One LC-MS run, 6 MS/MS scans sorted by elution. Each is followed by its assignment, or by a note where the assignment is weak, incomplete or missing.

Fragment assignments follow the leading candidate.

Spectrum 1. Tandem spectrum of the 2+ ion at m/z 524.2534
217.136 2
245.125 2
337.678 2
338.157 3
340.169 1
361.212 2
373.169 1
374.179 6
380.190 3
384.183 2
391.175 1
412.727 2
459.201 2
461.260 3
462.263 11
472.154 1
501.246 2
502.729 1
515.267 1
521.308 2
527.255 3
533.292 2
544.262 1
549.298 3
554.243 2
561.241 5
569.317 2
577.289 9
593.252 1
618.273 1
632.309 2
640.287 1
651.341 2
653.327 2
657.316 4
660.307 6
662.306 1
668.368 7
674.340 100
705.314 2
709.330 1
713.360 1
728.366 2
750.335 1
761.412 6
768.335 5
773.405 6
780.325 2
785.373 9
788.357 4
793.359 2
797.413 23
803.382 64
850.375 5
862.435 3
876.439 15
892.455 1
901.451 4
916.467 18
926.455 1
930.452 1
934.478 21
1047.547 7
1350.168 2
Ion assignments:
361.212: y3
462.263: y4
577.289: y5
674.340: y6
337.678: y6 2+
803.382: y7
916.467: y8
657.316: y6-NH3
785.373: y7-H2O
217.136: a2
Leading candidate: MLEPDTSVR (0.99)
Modifications: none | Monoisotopic mass: 1046.5066 Da | Measured neutral mass: 1046.492 Da | Residues the ladder does not order: S7-R9

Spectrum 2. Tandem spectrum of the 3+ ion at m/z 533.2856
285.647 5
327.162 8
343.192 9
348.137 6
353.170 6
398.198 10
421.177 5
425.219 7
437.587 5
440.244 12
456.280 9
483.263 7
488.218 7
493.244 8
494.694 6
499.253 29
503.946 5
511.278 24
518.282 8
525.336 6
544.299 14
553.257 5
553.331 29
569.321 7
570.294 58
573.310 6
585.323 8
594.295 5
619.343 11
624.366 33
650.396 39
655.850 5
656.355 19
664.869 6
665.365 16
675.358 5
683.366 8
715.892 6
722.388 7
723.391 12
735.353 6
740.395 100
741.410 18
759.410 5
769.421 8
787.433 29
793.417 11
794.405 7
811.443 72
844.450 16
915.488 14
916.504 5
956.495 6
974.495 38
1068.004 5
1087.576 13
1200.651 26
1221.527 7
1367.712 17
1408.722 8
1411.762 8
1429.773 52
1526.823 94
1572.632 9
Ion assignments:
787.433: y7
1200.651: y11
722.388: y14 2+
327.162: b4
398.198: b5
811.443: b9
1367.712: b14
569.321: y5-H2O
769.421: y7-H2O
793.417: b9-H2O
794.405: b9-NH3
Leading candidate: GPATAGSLRAELNELV (0.50)
Measured neutral mass: 1596.835 Da

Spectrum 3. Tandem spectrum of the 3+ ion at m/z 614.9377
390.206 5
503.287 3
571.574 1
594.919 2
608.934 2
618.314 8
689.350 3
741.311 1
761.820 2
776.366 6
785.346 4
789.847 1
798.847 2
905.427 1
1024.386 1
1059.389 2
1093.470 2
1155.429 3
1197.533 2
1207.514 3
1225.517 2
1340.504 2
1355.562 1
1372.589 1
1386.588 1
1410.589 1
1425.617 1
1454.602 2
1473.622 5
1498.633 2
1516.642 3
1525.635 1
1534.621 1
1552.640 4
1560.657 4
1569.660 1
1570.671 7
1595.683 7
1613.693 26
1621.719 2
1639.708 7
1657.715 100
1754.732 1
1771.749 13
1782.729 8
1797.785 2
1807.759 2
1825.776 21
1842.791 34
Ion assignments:
390.206: y3
503.287: y4
618.314: y5
689.350: y6
1059.389: y9
1372.589: y12
1473.622: y13
1560.657: y14
1657.715: y15
1771.749: y16
1340.504: b13
1155.429: y10-NH3
1355.562: y12-NH3
1639.708: y15-H2O
1754.732: y16-NH3
608.934: precursor-H2O 3+
1842.791: precursor
Leading candidate: ANPSTTVITESADISQR with an iron(III) ion in place of three protons (+52.911 Da) (unlocalised) (0.90)
Measured neutral mass: 1841.791 Da

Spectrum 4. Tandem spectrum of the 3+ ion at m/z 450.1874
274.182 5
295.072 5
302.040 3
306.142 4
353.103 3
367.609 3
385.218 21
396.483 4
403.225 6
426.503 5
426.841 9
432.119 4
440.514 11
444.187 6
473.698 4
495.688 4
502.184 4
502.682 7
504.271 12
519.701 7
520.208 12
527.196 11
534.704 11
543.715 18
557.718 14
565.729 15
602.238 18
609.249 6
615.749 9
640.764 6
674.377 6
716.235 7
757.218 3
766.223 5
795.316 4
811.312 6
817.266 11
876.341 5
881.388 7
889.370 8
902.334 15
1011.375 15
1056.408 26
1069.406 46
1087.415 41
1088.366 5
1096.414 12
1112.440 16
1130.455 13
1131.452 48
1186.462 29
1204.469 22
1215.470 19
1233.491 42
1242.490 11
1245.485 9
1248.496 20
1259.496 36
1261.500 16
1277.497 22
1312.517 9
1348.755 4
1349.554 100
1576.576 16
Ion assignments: -
Leading candidate: no confident match
Measured neutral mass: 1347.540 Da

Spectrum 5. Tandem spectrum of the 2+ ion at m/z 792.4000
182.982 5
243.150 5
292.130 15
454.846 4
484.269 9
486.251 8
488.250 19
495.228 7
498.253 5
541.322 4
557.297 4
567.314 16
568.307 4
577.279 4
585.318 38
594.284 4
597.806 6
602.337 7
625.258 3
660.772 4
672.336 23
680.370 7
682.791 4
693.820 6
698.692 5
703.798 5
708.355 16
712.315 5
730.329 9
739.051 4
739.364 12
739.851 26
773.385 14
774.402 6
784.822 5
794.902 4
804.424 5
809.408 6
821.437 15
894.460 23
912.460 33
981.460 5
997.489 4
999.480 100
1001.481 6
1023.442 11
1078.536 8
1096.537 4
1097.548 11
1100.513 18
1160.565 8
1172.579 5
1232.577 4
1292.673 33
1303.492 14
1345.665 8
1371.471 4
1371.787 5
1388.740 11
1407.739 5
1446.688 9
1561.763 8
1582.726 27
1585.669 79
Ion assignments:
292.130: y2
488.250: y4
672.336: y6
773.385: y7
999.480: y9
1100.513: y10
484.269: b5
585.318: b6
912.460: b9
1096.537: b11
1292.673: b13
981.460: y9-H2O
567.314: b6-H2O
894.460: b9-H2O
1078.536: b11-H2O
Leading candidate: AVLEATPETPSPVIC[Carbamidomethyl] (0.90)
Modifications: carbamidomethylation on C15 | Monoisotopic mass: 1582.7913 Da | Measured neutral mass: 1582.785 Da | Residues the ladder does not order: A1-A5, P7-E8, P10-S11, P12-V13, I14-C15

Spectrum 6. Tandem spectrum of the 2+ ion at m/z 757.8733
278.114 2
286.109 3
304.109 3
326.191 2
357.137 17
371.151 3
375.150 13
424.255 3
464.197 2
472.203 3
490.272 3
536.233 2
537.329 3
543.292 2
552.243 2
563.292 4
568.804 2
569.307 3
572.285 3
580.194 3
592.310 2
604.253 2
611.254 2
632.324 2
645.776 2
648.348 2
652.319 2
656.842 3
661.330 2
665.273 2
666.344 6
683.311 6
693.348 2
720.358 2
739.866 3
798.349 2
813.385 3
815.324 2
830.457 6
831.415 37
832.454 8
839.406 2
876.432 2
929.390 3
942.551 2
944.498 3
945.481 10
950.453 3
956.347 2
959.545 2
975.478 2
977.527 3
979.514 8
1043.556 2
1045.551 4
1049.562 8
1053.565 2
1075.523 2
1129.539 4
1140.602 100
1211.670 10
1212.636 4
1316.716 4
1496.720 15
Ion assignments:
831.415: y7
944.498: y8
1043.556: y9
1140.602: y10
656.842: y12 2+
304.109: b3
375.150: b4
472.203: b5
813.385: y7-H2O
648.348: y12-NH3 2+
286.109: b3-H2O
357.137: b4-H2O
666.344: b7-H2O
424.255: PVIN internal
Leading candidate: SDTAPVINLLDHGY (0.80)
Measured neutral mass: 1513.732 Da

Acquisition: Taxonomy: Periconia digitata. Enzymatic digestion was performed using trypsin. Acquired on timsTOF Pro.